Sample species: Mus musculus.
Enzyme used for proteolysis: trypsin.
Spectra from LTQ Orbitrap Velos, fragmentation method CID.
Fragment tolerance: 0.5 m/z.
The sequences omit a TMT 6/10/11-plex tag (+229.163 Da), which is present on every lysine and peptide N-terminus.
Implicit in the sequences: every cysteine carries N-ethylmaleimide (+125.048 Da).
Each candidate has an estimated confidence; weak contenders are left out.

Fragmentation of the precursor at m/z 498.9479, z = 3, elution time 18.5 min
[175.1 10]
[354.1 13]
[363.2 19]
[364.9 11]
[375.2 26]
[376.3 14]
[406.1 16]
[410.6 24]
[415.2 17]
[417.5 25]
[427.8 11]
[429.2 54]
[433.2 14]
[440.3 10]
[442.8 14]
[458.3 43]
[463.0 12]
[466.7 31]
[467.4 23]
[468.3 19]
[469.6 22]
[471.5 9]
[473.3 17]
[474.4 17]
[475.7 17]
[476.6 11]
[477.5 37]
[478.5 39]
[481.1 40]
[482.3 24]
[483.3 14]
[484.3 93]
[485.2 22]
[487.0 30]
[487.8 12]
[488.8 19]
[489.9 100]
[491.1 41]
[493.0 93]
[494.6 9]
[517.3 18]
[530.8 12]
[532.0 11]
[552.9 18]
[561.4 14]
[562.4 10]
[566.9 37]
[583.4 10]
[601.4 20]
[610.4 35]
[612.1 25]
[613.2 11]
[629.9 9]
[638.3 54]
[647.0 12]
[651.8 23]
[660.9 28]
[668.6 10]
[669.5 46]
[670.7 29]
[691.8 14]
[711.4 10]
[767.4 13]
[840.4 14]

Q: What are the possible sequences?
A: RLTQEFQSTR, probability 0.99

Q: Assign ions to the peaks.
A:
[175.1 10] y1
[354.1 13] unknown
[363.2 19] y3
[364.9 11] b4^2
[375.2 26] unknown
[376.3 14] unknown
[406.1 16] unknown
[410.6 24] unknown
[415.2 17] unknown
[417.5 25] unknown
[427.8 11] unknown
[429.2 54] b5^2
[433.2 14] unknown
[440.3 10] unknown
[442.8 14] unknown
[458.3 43] unknown
[463.0 12] unknown
[466.7 31] unknown
[467.4 23] unknown
[468.3 19] unknown
[469.6 22] unknown
[471.5 9] unknown
[473.3 17] y4-18
[474.4 17] unknown
[475.7 17] unknown
[476.6 11] unknown
[477.5 37] unknown
[478.5 39] unknown
[481.1 40] unknown
[482.3 24] unknown
[483.3 14] unknown
[484.3 93] unknown
[485.2 22] unknown
[487.0 30] unknown
[487.8 12] unknown
[488.8 19] unknown
[489.9 100] unknown
[491.1 41] unknown
[493.0 93] precursor-18^3
[494.6 9] unknown
[517.3 18] unknown
[530.8 12] unknown
[532.0 11] unknown
[552.9 18] unknown
[561.4 14] unknown
[562.4 10] unknown
[566.9 37] b7^2
[583.4 10] b3-17
[601.4 20] unknown
[610.4 35] b8^2
[612.1 25] unknown
[613.2 11] unknown
[629.9 9] unknown
[638.3 54] y5
[647.0 12] unknown
[651.8 23] unknown
[660.9 28] b9^2
[668.6 10] unknown
[669.5 46] unknown
[670.7 29] unknown
[691.8 14] unknown
[711.4 10] unknown
[767.4 13] y6
[840.4 14] unknown

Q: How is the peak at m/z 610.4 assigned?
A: m/z 610.4 is b8^2: the first 8 residues (RLTQEFQS), charge 2+.

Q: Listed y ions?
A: y1, y3, y5 and y6.